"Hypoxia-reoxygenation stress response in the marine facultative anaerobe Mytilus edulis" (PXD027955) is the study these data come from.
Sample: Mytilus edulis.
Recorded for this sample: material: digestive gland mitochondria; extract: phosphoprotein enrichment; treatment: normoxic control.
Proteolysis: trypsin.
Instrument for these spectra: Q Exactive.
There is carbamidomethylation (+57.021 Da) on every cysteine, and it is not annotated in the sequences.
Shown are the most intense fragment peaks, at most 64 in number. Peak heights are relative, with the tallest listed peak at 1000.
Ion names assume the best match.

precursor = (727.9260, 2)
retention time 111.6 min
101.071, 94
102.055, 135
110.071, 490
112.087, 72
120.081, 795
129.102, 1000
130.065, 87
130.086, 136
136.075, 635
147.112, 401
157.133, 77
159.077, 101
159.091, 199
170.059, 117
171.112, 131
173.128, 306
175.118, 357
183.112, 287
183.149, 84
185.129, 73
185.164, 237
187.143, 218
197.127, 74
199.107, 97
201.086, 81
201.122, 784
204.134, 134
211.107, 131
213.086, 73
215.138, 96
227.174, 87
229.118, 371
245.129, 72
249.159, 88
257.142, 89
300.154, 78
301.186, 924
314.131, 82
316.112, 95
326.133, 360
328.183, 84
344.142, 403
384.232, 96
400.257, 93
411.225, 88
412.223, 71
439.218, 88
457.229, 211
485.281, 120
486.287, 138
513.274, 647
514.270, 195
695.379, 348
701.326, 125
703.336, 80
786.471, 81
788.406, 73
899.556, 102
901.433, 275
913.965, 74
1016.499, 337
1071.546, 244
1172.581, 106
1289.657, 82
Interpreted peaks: a1 = 102.06, y1-H2O = 129.10, y1-NH3 = 130.09, y1 = 147.11, a2 = 201.12, y2 = 204.13, b2-H2O = 211.11, b2 = 229.12, y3 = 301.19, b3-H2O = 326.13, b3 = 344.14, y4 = 400.26, b4-H2O = 439.22, b4 = 457.23, y8 = 786.47, y9 = 899.56
Putative peptide: EVDIVITTALVPGK (99%)
PTMs: none
Calculated mass: 1453.8392 Da
Explained intensity: 39%
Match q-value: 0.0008
Source protein: proton-translocating NAD(P)(+) transhydrogenase (MEDL_67660, A0A8S3VMN0)
Residues whose order the peaks leave open: E1-V2, T7-L10